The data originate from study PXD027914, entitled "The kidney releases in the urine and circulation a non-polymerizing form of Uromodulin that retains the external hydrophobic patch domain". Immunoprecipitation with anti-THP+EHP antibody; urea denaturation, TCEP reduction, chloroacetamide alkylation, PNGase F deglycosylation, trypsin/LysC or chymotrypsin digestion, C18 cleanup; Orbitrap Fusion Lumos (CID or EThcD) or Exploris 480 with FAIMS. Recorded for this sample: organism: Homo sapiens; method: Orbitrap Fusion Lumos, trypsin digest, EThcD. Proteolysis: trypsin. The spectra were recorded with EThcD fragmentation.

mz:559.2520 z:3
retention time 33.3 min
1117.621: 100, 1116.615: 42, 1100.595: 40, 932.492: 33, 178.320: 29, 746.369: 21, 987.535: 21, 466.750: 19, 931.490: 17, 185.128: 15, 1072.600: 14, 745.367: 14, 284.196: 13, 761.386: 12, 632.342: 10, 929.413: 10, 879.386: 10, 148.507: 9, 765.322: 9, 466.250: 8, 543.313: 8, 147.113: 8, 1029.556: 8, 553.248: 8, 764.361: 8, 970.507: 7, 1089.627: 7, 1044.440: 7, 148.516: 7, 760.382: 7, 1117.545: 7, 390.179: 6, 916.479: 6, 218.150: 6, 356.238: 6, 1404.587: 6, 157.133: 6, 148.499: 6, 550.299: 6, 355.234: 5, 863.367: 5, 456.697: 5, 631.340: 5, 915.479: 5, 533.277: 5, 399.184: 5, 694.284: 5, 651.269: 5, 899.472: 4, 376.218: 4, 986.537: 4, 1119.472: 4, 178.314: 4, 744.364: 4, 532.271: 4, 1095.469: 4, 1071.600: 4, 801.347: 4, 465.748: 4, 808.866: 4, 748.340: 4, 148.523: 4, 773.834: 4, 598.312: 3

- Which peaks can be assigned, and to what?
  * 147.113 = y1
* 218.150 = y2
* 376.218 = y4
* 390.179 = b7-H2O++
* 399.184 = b7++
* 456.697 = b8++
* 553.248 = p-H2O+++
* 598.312 = c5
* 694.284 = b12++
* 748.340 = z7
* 764.361 = y7
* 765.322 = b14++
* 773.834 = c14++
* 863.367 = z8
* 879.386 = y8
* 929.413 = c8
* 1044.440 = c9
* 1095.469 = y10
* 1404.587 = c12

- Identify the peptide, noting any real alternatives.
  1. HAVLC(+57.02)SEDDC(+57.02)ISAAK (near certain)
Likely also present: AIVAEVNEAAK/2 at m/z 557.81, with b2 185.128, b3 284.196, b4 355.234, y5 532.271, y6 631.340, y7 760.382